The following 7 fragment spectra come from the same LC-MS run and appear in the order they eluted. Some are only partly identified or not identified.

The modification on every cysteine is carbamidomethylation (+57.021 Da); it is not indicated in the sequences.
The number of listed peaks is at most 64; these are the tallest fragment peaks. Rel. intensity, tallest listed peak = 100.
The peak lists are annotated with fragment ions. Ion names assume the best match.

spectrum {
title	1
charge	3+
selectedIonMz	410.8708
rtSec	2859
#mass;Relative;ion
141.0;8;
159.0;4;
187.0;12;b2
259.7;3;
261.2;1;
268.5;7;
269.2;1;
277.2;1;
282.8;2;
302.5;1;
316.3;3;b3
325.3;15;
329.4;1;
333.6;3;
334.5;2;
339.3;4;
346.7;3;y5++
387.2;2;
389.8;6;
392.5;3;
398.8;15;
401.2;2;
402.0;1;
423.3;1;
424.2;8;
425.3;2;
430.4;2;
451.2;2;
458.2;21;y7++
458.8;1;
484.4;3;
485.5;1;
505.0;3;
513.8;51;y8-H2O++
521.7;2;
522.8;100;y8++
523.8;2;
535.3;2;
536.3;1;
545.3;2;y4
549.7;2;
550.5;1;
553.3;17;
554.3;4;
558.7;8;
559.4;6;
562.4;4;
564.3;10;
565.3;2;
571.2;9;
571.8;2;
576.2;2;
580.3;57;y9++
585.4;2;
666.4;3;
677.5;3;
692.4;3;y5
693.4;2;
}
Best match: ADESK[Label:13C(6)15N(2)]FDQFK[Label:13C(6)15N(2)]
Confidence: very high, 99%
Mass error: +0.5 ppm
Explained intensity: 57%
Cleavages seen: 5 of 9
Protein match: UPF0337 protein SAV1625 (SAV1625, Q99TM4)

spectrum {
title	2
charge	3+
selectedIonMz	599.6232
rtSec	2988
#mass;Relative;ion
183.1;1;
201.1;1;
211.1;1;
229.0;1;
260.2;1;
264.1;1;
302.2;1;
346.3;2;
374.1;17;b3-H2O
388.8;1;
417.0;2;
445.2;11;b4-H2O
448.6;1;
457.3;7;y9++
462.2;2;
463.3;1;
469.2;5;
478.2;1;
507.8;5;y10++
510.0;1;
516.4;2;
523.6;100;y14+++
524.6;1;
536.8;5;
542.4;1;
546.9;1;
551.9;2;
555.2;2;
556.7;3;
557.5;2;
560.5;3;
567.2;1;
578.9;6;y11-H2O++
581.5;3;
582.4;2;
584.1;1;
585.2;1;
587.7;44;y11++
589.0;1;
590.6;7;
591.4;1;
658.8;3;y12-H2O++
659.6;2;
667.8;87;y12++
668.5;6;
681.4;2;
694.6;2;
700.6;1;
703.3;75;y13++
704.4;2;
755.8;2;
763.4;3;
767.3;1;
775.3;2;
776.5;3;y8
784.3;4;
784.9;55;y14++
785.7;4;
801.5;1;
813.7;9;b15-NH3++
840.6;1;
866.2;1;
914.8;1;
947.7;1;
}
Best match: EVYACCTHPVLSGPAK[Label:13C(6)15N(2)]
Confidence: high, 90%
Mass error: +0.1 ppm
Explained intensity: 80%
Cleavages seen: 7 of 15
Protein match: Ribose-phosphate pyrophosphokinase (prs, P65236)

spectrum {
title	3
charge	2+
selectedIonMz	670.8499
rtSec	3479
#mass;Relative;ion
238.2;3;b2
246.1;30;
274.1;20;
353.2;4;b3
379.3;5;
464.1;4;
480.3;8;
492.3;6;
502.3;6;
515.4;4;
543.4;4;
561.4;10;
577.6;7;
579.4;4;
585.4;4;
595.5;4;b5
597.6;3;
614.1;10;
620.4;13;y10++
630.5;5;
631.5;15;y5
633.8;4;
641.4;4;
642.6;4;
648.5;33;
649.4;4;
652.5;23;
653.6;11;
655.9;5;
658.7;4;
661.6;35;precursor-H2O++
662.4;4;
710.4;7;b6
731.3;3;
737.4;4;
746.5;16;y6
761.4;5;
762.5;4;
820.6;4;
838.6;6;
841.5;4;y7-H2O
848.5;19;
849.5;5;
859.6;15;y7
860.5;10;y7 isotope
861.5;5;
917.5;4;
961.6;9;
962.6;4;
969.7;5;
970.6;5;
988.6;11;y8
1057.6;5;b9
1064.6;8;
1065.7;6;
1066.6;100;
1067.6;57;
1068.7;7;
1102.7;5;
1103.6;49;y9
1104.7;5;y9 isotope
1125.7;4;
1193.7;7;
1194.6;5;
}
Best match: TK[Label:13C(6)15N(2)]DEIDTFVEK[Label:13C(6)15N(2)]
Confidence: very high, 99%
Mass error: +0.8 ppm
Explained intensity: 28%
Cleavages seen: 7 of 10
Protein match: Probable glycine dehydrogenase (decarboxylating) subunit 1 (gcvPA, P64217)

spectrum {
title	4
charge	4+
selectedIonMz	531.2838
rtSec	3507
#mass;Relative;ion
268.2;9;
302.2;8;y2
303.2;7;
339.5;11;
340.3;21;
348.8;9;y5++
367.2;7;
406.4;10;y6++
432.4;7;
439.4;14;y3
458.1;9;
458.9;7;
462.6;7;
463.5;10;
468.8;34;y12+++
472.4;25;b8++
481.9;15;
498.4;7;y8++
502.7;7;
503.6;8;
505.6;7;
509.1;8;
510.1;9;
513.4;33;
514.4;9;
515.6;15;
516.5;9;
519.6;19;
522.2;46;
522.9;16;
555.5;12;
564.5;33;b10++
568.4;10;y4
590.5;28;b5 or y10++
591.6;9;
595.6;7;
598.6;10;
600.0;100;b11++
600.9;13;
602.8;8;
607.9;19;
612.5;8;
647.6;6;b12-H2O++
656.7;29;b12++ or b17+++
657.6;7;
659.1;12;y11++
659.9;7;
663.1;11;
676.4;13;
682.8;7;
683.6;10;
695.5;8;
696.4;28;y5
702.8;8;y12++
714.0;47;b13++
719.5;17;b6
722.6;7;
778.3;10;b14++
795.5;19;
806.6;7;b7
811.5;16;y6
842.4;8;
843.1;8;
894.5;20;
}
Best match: R[Label:13C(6)15N(4)]PVLNESHLAAIDQEHFK[Label:13C(6)15N(2)]
Confidence: low, 50%
Other possibilities: R[Label:13C(6)15N(4)]PVLNESHIAAIDQEHFK[Label:13C(6)15N(2)] (low, 50%)

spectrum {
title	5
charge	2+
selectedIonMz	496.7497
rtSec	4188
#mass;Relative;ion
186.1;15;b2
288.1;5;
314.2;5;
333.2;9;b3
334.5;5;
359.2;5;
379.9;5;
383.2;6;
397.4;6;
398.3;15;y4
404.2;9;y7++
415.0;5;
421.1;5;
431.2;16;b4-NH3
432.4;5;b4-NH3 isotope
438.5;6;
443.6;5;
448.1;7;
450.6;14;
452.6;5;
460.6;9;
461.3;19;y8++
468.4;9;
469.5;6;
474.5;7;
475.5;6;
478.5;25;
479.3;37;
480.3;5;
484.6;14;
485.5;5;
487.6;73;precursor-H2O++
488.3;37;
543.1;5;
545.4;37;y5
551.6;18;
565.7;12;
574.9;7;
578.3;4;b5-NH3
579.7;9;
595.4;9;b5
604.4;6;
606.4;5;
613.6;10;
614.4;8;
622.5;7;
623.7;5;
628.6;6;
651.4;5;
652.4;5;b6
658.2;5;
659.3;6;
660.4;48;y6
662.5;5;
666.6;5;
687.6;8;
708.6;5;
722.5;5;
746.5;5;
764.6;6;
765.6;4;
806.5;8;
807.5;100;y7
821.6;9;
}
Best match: ANFDFGSVK[Label:13C(6)15N(2)]
Confidence: very high, 99%
Mass error: -0.6 ppm
Explained intensity: 47%
Cleavages seen: 6 of 8
Protein match: UPF0173 metal-dependent hydrolase NWMN_1601 (NWMN_1601, A6QHP1)

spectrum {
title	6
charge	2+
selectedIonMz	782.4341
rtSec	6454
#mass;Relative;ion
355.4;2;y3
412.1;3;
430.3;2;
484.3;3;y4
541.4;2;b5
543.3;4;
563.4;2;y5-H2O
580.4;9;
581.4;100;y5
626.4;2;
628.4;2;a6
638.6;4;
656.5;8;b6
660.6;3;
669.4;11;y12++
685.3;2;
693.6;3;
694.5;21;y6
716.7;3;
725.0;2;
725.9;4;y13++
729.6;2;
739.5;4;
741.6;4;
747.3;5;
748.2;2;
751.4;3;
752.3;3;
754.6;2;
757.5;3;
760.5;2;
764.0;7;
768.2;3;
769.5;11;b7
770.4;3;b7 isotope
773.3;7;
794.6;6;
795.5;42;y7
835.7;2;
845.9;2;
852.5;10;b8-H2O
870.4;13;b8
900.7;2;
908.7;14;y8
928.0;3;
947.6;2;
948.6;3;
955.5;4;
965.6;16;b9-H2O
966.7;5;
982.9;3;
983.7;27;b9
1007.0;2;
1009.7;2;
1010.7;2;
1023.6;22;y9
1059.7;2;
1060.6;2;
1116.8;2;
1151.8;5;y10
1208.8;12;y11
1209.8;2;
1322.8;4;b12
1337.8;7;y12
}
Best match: ILEGQDITLPELGR[Label:13C(6)15N(4)]
Confidence: very high, 99%
Mass error: -0.4 ppm
Explained intensity: 72%
Cleavages seen: 12 of 13
Protein match: Uncharacterized protein (NWMN_0647, A0A0H3K6N5)

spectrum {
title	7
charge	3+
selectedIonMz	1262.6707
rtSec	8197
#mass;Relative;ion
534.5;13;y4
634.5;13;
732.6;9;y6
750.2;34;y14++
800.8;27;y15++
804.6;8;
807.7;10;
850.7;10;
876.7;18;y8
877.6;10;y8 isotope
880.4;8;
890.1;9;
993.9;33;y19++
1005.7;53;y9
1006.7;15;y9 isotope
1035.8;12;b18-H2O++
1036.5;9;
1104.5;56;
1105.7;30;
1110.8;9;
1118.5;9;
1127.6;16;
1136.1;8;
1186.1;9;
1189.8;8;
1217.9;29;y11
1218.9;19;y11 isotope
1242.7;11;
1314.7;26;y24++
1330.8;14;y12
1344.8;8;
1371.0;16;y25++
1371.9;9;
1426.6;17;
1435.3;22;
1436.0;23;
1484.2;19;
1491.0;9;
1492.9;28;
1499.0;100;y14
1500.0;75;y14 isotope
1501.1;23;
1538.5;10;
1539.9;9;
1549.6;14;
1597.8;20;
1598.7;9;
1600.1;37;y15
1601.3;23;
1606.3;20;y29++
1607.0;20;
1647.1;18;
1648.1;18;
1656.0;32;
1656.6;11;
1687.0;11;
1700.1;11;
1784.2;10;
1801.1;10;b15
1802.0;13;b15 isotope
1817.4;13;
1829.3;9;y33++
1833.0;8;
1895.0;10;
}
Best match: EYAIVNLDQLNK[Label:13C(6)15N(2)]FEDGTEVTPALLVESGVVK[Label:13C(6)15N(2)]NEK[Label:13C(6)15N(2)]
Confidence: high, 90%
Mass error: +1.7 ppm
Explained intensity: 49%
Cleavages seen: 13 of 33
Protein match: Large ribosomal subunit protein uL15 (rplO, A6QJ73)

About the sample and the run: The origin of the sample is Staphylococcus aureus subsp. aureus str. Newman. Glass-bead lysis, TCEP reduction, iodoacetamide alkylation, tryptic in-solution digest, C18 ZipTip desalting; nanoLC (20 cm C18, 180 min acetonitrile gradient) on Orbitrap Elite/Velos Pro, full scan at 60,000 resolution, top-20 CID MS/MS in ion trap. Protease: trypsin. Fragmented by CID. Low-resolution MS/MS; allow 0.5 m/z on fragment masses.